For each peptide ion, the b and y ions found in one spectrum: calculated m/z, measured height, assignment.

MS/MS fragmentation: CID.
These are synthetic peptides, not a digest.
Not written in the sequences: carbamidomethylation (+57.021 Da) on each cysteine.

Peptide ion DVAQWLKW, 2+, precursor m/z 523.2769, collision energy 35
205.10   75 y1
215.10   23 b2
286.14   6 b3
333.19   46 y2
380.71   3 y5++
414.20   12 b4
416.23   16 y6++
421.23   12 b7++
446.28   14 y3
465.76   4 y7++
600.28   10 b5
632.36   25 y4
713.36   93 b6
760.41   11 y5
831.45   47 y6
841.46   100 b7

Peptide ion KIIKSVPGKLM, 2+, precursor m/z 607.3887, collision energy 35
242.19   5 b2
263.14   6 y2
355.27   7 b3
391.24   3 y3
430.26   2 y8++
448.26   2 y4
476.32   36 b9++
483.37   11 b4
486.80   2 y9++
532.86   100 b10++
543.34   12 y10++
545.31   37 y5
570.40   5 b5
644.38   6 y6
669.47   29 b6
731.41   10 y7
766.52   4 b7
823.54   12 b8
859.51   9 y8
951.63   13 b9
972.59   16 y9
1085.68   7 y10

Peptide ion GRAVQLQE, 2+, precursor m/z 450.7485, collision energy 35
148.06   21 y1
214.13   2 b2
276.12   19 y2
313.19   13 b6++
377.22   100 b7++
384.24   22 b4
389.20   19 y3
512.29   35 b5
517.26   12 y4
625.38   44 b6
687.37   3 y6
753.44   72 b7

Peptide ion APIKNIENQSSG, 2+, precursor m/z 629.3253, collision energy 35
250.10   8 y3
282.18   9 b3
378.16   11 y4
383.73   3 b7++
410.28   10 b4
440.75   3 b8++
492.20   25 y5
504.78   22 b9++
524.32   8 b5
545.28   4 y10++
548.29   39 b10++
591.81   48 b11++
593.81   34 y11++
621.25   100 y6
637.40   20 b6
734.33   4 y7
766.45   61 b7
848.37   11 y8
880.49   27 b8
976.47   18 y9
1008.55   23 b9
1089.55   4 y10
1095.58   9 b10

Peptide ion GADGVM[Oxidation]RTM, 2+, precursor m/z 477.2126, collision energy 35
150.06   4 y1
244.09   10 b3
251.11   5 y2
301.11   6 b4
327.16   2 y5++
355.67   4 y6++
400.18   42 b5
402.69   20 b8++
407.21   16 y3
413.18   52 y7++
448.70   3 y8++
547.22   6 b6
554.24   100 y4
653.31   10 y5
703.32   7 b7
710.33   17 y6
804.37   14 b8
825.36   8 y7

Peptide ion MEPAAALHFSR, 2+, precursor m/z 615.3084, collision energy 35
261.09   3 b2
262.15   1 y2
401.22   3 y7++
409.22   3 y3
485.27   100 y9++
500.22   2 b5
546.28   6 y4
549.79   2 y10++
571.25   2 b6
659.36   5 y5
684.34   3 b7
730.40   5 y6
801.44   5 y7
821.40   2 b8
872.47   1 y8
969.53   15 y9

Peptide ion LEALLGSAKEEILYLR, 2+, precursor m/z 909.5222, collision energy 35
288.20   4 y2
314.17   12 b3
427.26   7 b4
442.27   1 b9++
451.27   10 y3
506.79   2 b10++
532.31   4 y8++
540.34   4 b5
564.35   12 y4
567.83   5 y9++
571.31   2 b11++
597.36   5 b6
611.35   5 y10++
627.85   5 b12++
639.86   8 y11++
677.43   13 y5
684.39   5 b7
696.40   22 y12++
752.94   22 y13++
755.43   5 b8
765.92   6 b14++
788.46   54 y14++
806.48   19 y6
822.47   8 b15++
852.98   11 y15++
883.52   8 b9
935.52   34 y7
1012.57   7 b10
1063.61   39 y8
1134.65   31 y9
1141.61   13 b11
1221.68   27 y10
1254.69   7 b12
1278.71   100 y11
1367.78   7 b13
1391.79   34 y12
1504.87   2 y13
1530.84   2 b14
1575.91   5 y14
1643.93   6 b15

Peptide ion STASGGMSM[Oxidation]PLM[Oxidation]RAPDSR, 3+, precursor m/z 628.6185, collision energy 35
189.09   2 b2
260.12   3 b3
262.15   19 y2
273.14   1 y5++
347.16   7 b4
351.19   2 y6++
377.18   2 y3
404.18   4 b5
424.71   6 y7++
461.20   2 b6
474.23   5 y4
481.25   3 y8++
529.77   26 y9++
545.27   6 y5
592.24   21 b7
603.29   22 y10++
646.81   50 y11++
670.29   2 b13++
679.27   6 b8
701.37   2 y6
705.81   16 b14++
712.33   24 y12++
740.84   51 y13++
754.34   3 b15++
769.35   96 y14++
811.85   17 b16++
812.87   100 y15++
826.31   5 b9
848.40   75 y7
855.37   8 b17++
898.91   6 y17++
1036.44   1 b11

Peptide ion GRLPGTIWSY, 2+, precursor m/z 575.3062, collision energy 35
182.08   11 y1
214.13   4 b2
269.11   38 y2
327.21   17 b3
424.27   2 b4
441.25   13 b8++
455.19   47 y3
481.29   2 b5
484.77   100 b9++
546.80   4 y9++
568.28   2 y4
582.34   6 b6
669.32   1 y5
695.42   65 b7
726.35   1 y6
823.40   22 y7
881.50   66 b8
936.48   4 y8
968.53   23 b9

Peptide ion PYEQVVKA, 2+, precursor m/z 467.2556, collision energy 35
208.65   6 y4++
218.15   56 y2
261.12   29 b2
272.68   2 y5++
317.22   16 y3
390.17   56 b3
416.29   14 y4
418.73   6 y7++
422.73   75 b7++
518.22   13 b4
544.35   43 y5
617.29   44 b5
673.39   78 y6
716.36   100 b6
836.45   33 y7
844.46   6 b7

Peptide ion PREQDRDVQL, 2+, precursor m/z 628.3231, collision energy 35
254.16   8 b2
260.16   1 y2
313.65   2 b5++
359.23   3 y3
383.20   8 b3
391.70   10 b6++
449.21   100 b7++
498.75   13 b8++
511.26   8 b4
562.78   42 b9++
579.80   8 y9++
745.38   4 y6
782.39   1 b6
873.44   5 y7
897.42   4 b7
1002.49   12 y8

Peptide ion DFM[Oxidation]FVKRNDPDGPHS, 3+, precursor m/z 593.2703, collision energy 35
199.10   2 y4++
243.11   9 y2
256.61   1 y5++
263.10   5 b2
305.14   8 y6++
340.16   3 y3
362.65   5 y7++
392.69   5 b6++
397.18   29 y4
410.14   12 b3
419.67   3 y8++
470.74   12 b7++
497.72   8 y9++
512.21   12 y5
527.76   70 b8++
557.21   28 b4
561.77   15 y10++
585.27   18 b9++
609.26   100 y6
611.30   12 y11++
633.80   5 b10++
656.27   11 b5
684.84   28 y12++
691.31   72 b11++
719.82   14 b12++
724.29   7 y7
758.35   20 y13++
768.35   18 b13++
784.37   7 b6
831.89   2 y14++
836.88   16 b14++
838.33   4 y8
940.47   2 b7
994.43   3 y9
1054.51   1 b8
1169.54   2 b9